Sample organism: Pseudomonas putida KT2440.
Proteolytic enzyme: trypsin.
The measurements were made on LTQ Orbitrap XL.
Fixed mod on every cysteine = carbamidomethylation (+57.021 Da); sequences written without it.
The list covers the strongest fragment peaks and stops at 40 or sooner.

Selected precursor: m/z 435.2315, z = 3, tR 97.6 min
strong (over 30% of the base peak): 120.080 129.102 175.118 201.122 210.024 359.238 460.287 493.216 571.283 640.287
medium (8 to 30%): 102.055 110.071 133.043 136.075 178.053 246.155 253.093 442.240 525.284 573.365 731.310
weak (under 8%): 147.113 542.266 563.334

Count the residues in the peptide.
The peptide has 11 residues.

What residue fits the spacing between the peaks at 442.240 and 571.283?
The separation is 129.043, consistent with glutamate (E) at residue mass 129.043.

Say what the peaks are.
460.287: y4, 175.118: y1, 571.283: b5, 359.238: y3, 731.310: b6, 133.043: imm. C(cam), 246.155: y2, 102.055: imm. E, 442.240: b4, 573.365: y5

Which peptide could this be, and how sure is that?
- GRDIECLTLAR: 0.99